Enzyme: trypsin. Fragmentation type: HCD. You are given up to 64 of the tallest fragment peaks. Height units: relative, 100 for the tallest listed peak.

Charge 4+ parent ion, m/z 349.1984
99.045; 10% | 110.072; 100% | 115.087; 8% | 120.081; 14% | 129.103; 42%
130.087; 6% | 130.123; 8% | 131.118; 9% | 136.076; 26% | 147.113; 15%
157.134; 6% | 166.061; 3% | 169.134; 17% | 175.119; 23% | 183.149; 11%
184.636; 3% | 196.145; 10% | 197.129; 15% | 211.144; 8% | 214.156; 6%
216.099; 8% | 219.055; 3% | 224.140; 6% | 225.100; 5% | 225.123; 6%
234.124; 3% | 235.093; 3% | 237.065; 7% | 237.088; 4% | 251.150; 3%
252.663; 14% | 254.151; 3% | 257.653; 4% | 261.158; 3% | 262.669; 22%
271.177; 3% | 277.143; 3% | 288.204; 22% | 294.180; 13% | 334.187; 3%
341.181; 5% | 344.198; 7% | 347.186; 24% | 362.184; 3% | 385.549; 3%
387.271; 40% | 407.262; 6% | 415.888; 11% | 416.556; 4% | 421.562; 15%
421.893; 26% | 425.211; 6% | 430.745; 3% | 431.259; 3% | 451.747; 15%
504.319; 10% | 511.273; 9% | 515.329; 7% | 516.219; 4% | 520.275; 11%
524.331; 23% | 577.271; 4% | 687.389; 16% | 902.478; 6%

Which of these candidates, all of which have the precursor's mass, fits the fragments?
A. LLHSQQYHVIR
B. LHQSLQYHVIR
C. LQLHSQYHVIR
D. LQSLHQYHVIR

Option C. The b and y ion matches total 7 for A, 8 for B, 11 for C and 7 for D.

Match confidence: firm, 99%
Fragment assignments: 110.07 [imm. H], 387.27 [y3], 136.08 [imm. Y], 347.19 [y8 3+], 524.33 [y4], 175.12 [y1], 288.20 [y2], 262.67 [y4 2+], 687.39 [y5], 451.75 [y7 2+], 520.28 [y8 2+], 511.27 [y8-H2O 2+], 216.10 [internal-SQ], 344.20 [y5 2+], 225.12 [b2-NH3], 224.14 [b2-H2O], 214.16 [a2], 902.48 [y7], 225.10 [internal-HS], 516.22 [internal-HSQY], 251.15 [internal-LH], 271.18 [y2-NH3]